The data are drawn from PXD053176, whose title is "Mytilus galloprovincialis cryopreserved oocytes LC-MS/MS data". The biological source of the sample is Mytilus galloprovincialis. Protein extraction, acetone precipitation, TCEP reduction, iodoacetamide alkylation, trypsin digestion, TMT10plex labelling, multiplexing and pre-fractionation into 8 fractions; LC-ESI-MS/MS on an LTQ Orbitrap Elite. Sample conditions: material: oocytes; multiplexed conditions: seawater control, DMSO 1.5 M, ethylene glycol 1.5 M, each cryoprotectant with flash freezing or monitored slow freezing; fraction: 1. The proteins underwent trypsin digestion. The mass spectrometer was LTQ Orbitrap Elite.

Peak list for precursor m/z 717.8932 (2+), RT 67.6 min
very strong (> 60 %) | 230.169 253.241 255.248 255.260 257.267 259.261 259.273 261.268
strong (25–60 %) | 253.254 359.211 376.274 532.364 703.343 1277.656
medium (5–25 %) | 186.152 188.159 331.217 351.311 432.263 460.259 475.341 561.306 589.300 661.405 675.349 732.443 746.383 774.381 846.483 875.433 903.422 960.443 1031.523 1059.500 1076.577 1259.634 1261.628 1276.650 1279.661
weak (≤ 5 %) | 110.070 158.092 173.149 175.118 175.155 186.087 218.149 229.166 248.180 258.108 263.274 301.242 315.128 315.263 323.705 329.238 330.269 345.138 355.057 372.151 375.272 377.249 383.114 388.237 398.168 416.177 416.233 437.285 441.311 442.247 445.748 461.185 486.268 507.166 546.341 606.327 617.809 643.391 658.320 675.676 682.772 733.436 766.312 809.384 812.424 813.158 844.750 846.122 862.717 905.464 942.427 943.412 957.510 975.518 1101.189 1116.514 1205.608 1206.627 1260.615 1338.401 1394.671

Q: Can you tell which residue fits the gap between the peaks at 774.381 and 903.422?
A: A difference of 129.041 is observed; it matches glutamate (E), residue mass 129.043.

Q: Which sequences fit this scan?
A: (tmt)-ETENAEGVK(tmt)
Estimated confidence: 0.99

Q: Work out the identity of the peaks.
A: whole tag at 230.169 | internal AEG at 258.108 | internal ENA at 315.128 | a1 at 331.217 | internal TEN at 345.138 | b1 at 359.211 | internal NAEG at 372.151 | y1 at 376.274 | internal TENA at 416.177 | a2 at 432.263 | b2-H2O at 442.247 | b2 at 460.259 | y2 at 475.341 | y3 at 532.364 | a3 at 561.306 | b3 at 589.300 | y4-H2O at 643.391 | y4 at 661.405 | a4 at 675.349 | b4 at 703.343 | y5 at 732.443 | a5 at 746.383 | b5 at 774.381 | y6 at 846.483 | a6 at 875.433 | b6 at 903.422 | b7-H2O at 942.427 | b7-NH3 at 943.412 | y7-H2O at 957.510 | b7 at 960.443 | y7 at 975.518 | y8 at 1076.577

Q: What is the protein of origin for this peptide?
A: Large ribosomal subunit protein mL46 (MGAL_10B044652, A0A8B6EJQ0), residues 219 to 227; it is shared, with other genes numbering 1.

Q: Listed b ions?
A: b1, b2, b3, b4, b5, b6 and b7.

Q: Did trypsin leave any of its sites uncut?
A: Zero.

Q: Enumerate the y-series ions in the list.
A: y1, y2, y3, y4, y5, y6, y7 and y8.